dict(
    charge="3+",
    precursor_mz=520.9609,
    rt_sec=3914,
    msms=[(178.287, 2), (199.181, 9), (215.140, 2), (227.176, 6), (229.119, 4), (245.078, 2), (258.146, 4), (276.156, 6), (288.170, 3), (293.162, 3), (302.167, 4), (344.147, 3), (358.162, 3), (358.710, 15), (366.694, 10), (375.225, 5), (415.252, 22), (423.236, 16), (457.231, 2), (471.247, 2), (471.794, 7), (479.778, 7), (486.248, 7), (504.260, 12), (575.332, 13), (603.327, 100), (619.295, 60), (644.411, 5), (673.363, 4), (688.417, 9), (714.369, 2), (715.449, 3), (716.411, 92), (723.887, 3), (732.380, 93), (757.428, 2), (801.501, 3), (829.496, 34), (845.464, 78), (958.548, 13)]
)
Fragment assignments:
internal-IL-CO	199.181
internal-IL	227.176
internal-LD	229.119
internal-DE	245.078
y2-H2O	258.146
y2	276.156
b5-H2O²⁺	293.162
b5²⁺	302.167
internal-DEV	344.147
internal-LDE	358.162
b6²⁺	358.710
y6²⁺	366.694
y3	375.225
b7²⁺	415.252
y7²⁺	423.236
internal-LDEV	457.231
internal-LLDE	471.247
b8²⁺	471.794
y8²⁺	479.778
b4-H2O	486.248
b4	504.260
a5	575.332
b5	603.327
y5	619.295
a6	688.417
y6-H2O	714.369
b6	716.411
y6	732.380
a7	801.501
b7	829.496
y7	845.464
y8	958.548
Candidates:
- RPYSVILLDEVEK - 99%
Mods: none; Molecular formula: C71H117N17O22; Error: +3.2 ppm; Explained intensity: 96%; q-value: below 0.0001; Organism: Escherichia coli; Residues whose order the peaks leave open: R1-S4, D9-E10, E12-K13

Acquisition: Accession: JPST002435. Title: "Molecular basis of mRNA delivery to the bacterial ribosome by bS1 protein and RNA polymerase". Source species: Escherichia coli. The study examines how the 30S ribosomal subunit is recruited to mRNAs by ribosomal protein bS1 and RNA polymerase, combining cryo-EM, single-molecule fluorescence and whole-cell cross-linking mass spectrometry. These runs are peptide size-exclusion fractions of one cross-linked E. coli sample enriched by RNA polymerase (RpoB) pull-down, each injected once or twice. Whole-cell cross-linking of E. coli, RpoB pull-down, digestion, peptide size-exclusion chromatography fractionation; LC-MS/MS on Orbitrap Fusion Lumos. Conditions of this sample: fraction: peptide SEC fraction 10. Digestion: trypsin. Run on Orbitrap Fusion Lumos, fragmented with HCD.